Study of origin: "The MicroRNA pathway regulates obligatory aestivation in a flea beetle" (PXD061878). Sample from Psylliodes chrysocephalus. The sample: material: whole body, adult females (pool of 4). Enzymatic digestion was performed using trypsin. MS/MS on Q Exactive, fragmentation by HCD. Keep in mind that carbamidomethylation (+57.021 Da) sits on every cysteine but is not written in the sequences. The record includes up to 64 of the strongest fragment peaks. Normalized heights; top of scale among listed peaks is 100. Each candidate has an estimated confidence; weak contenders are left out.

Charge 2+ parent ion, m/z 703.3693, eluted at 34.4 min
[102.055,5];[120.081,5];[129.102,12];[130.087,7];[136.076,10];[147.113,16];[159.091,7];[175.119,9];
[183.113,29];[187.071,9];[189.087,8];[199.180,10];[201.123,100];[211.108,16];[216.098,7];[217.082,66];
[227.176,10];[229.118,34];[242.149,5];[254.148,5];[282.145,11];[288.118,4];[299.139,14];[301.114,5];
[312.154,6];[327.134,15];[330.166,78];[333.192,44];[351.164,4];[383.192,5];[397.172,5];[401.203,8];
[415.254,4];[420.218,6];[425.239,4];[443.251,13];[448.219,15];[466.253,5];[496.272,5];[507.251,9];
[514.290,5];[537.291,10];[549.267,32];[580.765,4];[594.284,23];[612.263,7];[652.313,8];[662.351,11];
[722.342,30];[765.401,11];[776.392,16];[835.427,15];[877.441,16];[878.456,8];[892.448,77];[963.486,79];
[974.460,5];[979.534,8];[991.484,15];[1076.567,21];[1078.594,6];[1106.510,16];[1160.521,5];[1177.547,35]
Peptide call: SELLAGLQSSGSTR 0.99
Molecular formula: C57H100N18O23
Mass error: +2.3 ppm
Share of listed intensity explained: 45%
Bonds covered: 10 of 13
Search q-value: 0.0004
Protein's organism: Psylliodes chrysocephalus
Residues the ladder does not order: S1-E2, G11-T13
Peak assignments: 102.055: immonium E | 175.119: y1 | 189.087: a2 | 199.180: internal-LL-CO | 216.098: internal-QS | 217.082: b2 | 227.176: internal-LL | 242.149: internal-LQ | 312.154: b3-H2O | 330.166: b3 | 415.254: a4 | 420.218: y4 | 425.239: b4-H2O | 443.251: b4 | 496.272: b5-H2O | 507.251: y5 | 514.290: b5 | 594.284: y6 | 722.342: y7 | 835.427: y8 | 892.448: y9 | 963.486: y10 | 1076.567: y11